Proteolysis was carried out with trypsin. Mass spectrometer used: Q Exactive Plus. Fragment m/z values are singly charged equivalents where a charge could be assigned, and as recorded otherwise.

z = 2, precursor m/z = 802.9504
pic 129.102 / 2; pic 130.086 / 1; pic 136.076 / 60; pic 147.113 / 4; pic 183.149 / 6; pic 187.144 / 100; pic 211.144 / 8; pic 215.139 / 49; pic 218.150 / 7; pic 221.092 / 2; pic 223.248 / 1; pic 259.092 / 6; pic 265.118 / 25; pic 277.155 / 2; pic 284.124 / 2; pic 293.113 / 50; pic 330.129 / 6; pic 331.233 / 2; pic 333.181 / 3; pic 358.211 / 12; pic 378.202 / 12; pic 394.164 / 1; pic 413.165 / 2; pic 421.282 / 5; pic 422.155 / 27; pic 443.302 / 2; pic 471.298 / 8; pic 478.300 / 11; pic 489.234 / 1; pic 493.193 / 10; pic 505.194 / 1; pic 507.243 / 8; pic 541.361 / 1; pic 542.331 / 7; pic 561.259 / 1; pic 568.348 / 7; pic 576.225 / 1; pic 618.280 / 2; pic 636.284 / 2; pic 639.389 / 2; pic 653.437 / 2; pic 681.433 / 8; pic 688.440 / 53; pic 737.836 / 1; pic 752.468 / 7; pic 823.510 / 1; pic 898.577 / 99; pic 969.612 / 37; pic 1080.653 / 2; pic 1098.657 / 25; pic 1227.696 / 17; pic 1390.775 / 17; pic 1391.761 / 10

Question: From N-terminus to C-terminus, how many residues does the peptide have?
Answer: Length: 14 residues.

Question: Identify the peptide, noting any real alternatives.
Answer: TIYEEAPLPLFLAK
Confidence: very strong
Other possibilities: n/a

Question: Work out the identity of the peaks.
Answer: 129.10 (y1-H2O+) | 130.09 (y1-NH3+) | 136.08 (imm. Y) | 147.11 (y1+) | 183.15 (internal PL-CO) | 187.14 (a2+) | 211.14 (internal PL) | 215.14 (b2+) | 218.15 (y2+) | 259.09 (internal EE) | 265.12 (internal YE-CO) | 277.16 (internal IY) | 293.11 (internal YE) | 330.13 (internal EEA) | 331.23 (y3+) | 358.21 (internal PLF) | 378.20 (b3+) | 421.28 (internal PLPL) | 422.16 (internal YEE) | 471.30 (internal LPLF) | 478.30 (y4+) | 489.23 (b4-H2O+) | 493.19 (internal YEEA) | 507.24 (b4+) | 542.33 (internal PLFLA) | 568.35 (internal PLPLF) | 618.28 (b5-H2O+) | 636.28 (b5+) | 681.43 (internal PLPLFL) | 688.44 (y6+) | 898.58 (y8+) | 969.61 (y9+) | 1080.65 (y10-H2O+) | 1098.66 (y10+) | 1227.70 (y11+) | 1390.78 (y12+)

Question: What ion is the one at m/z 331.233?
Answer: mz=331.233; ion=y3+; description=the last 3 residues (LAK), charge 1+

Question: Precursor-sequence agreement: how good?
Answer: Computed m/z 802.9503, giving +0.1 ppm error.

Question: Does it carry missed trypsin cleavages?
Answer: None.

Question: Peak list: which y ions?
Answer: y1, y2, y3, y4, y6, y8, y9, y10, y11 and y12.